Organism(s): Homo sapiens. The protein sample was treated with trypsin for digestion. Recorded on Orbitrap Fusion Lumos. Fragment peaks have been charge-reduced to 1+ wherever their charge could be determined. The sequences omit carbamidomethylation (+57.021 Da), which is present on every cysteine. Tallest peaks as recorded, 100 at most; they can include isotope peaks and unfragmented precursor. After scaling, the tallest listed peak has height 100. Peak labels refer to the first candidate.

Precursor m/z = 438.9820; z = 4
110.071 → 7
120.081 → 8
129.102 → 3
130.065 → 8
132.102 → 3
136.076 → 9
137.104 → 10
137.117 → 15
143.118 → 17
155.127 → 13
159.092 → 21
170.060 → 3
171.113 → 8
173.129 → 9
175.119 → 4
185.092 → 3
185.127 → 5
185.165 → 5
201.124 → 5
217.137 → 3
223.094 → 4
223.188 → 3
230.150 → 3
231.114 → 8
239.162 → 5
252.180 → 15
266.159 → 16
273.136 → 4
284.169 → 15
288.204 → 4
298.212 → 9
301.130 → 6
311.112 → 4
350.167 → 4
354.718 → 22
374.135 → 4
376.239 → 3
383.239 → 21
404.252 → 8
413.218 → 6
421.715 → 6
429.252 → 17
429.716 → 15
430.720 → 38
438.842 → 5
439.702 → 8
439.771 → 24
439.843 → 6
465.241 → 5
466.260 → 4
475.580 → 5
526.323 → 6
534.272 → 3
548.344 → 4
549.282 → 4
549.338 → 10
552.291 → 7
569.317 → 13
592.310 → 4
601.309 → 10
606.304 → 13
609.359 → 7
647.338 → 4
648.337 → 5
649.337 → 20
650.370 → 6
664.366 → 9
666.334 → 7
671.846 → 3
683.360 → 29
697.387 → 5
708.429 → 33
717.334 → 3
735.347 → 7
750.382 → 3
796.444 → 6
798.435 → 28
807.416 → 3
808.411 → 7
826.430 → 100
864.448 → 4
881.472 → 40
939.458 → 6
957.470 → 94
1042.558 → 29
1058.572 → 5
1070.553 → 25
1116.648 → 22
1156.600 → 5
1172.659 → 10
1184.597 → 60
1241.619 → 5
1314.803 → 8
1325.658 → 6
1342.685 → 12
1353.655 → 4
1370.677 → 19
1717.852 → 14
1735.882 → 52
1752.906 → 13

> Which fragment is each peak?
155.127 → y1 +K[+8.0142]
284.169 → y2 +E
383.239 → y3 +V
569.317 → y4 +W
683.360 → y5 +N
796.444 → y6 +I
826.430 → b6
957.470 → b7 +M
1070.553 → b8 +I
1184.597 → b9 +N
1370.677 → b10 +W
137.117 → y1-H2O
266.159 → y2-H2O
552.291 → y4-NH3
666.334 → y5-NH3
717.334 → y11-NH3++
808.411 → b6-H2O
939.458 → b7-H2O
1353.655 → b10-NH3
798.435 → a6
1042.558 → a8
1156.600 → a9
1342.685 → a10
1752.906 → prec
110.071 → imm H
159.092 → imm W

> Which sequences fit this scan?
R[+10.0083]K[+8.0142]EQEHMINWVEK[+8.0142] (prob. 98%)

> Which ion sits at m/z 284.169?
The m/z 284.169 peak is y2, meaning the last 2 residues (EK), charge 1+.

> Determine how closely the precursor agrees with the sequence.
The mass error is +0.1 ppm, as the calculated m/z is 438.9820.

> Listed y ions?
y1, y2, y3, y4, y5 and y6.